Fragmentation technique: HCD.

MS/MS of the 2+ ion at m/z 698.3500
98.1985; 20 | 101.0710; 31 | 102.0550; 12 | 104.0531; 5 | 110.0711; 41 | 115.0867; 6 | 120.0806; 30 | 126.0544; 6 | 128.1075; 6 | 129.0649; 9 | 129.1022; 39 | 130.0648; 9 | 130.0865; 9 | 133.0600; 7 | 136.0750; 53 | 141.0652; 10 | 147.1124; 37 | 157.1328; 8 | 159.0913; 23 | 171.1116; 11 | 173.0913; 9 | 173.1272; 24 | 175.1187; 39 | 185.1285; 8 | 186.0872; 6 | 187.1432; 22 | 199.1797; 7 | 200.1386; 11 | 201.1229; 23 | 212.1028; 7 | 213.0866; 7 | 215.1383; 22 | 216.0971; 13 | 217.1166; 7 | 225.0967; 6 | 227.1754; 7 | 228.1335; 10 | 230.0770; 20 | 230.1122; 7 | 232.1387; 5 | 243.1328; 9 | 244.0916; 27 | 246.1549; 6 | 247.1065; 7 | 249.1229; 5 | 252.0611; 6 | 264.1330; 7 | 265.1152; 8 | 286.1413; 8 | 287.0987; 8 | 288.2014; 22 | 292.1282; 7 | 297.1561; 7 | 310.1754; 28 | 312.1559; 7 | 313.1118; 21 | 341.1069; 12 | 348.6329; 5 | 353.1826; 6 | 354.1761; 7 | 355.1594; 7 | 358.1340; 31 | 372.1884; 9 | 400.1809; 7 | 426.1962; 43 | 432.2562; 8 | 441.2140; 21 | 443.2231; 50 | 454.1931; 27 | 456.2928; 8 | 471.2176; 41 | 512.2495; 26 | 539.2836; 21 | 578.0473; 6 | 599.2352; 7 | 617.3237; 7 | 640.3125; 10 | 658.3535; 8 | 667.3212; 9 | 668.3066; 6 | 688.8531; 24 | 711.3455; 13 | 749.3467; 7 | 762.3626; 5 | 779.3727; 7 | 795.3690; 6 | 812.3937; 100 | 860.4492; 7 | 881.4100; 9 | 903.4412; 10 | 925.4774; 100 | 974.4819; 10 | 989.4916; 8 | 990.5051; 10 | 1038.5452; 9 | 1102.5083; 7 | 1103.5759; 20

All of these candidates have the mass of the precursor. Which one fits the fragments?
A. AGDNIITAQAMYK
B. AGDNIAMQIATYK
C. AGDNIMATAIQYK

AGDNIITAQAMYK (A). Matched b and y ions: 12 for A, 8 for B and 8 for C.

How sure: secure, 99%
Marked peaks: 101.0710: a2 | 104.0531: immonium M | 129.0649: b2 | 129.1022: y1-H2O | 130.0865: y1-NH3 | 136.0750: immonium Y | 147.1124: y1 | 216.0971: a3 | 244.0916: b3 | 287.0987: int. GDN | 310.1754: y2 | 341.1069: b4-NH3 | 358.1340: b4 | 372.1884: int. TAQA | 400.1809: int. GDNI | 441.2140: y3 | 443.2231: a5 | 454.1931: b5-NH3 | 471.2176: b5 | 512.2495: y4 | 640.3125: y5 | 711.3455: y6 | 795.3690: y7-NH3 | 812.3937: y7 | 925.4774: y8